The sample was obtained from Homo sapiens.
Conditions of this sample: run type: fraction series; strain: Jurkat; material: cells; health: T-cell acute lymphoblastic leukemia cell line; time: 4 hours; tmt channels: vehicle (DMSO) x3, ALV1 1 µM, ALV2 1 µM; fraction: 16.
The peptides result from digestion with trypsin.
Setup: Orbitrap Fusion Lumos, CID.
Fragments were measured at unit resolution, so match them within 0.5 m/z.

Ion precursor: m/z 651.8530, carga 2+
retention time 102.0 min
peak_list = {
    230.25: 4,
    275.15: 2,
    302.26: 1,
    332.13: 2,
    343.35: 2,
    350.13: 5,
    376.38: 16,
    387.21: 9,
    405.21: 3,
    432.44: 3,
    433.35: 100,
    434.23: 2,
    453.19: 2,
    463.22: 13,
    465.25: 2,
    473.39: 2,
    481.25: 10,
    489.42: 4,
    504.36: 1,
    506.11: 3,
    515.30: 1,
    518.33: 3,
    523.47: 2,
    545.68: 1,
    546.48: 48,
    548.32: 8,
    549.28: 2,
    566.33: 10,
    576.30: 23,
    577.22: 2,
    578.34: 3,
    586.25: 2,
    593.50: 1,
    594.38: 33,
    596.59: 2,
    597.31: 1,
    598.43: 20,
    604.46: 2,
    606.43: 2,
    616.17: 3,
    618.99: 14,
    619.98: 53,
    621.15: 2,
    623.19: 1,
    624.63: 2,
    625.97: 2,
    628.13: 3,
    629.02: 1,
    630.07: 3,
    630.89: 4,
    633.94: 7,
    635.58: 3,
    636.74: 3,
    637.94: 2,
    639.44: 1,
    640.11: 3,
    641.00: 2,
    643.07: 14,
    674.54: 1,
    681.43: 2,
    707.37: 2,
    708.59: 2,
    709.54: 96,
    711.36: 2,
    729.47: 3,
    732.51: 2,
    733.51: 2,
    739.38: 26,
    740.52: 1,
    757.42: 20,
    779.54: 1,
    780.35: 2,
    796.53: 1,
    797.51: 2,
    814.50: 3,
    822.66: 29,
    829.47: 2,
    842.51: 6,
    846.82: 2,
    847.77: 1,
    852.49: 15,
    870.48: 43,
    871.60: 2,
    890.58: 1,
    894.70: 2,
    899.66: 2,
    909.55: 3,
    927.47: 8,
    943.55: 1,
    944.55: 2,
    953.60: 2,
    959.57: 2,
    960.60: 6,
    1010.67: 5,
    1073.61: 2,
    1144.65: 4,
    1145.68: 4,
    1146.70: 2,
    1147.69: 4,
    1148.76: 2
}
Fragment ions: 376.38: y(1) | 433.35: y(2) | 546.48: y(3) | 709.54: y(4) | 822.66: y(5) | 1010.67: y(7) | 350.13: b(3) | 481.25: b(4) | 594.38: b(5) | 757.42: b(6) | 870.48: b(7) | 927.47: b(8) | 463.22: b(4)-H2O | 576.30: b(5)-H2O | 739.38: b(6)-H2O | 852.49: b(7)-H2O | 909.55: b(8)-H2O | 566.33: a(5) | 729.47: a(6) | 842.51: a(7) | 643.07: precursor-H2O^2+ | 434.23: y(2) isotope | 577.22: b(5)-H2O isotope | 740.52: b(6)-H2O isotope | 871.60: b(7) isotope
Match: EYGMIYLGK[+229.1629] - near certain
PTMs: a TMT 6/10/11-plex tag on K9
Theoretical neutral mass: 1301.6893 Da
Precursor mass error: +1.7 ppm
Share of listed intensity explained: 67%
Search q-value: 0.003
Source protein: Staphylococcal nuclease domain-containing protein 1 (SND1, Q7KZF4)
Protein's organism: Homo sapiens
Residues whose order the peaks leave open: E1-Y2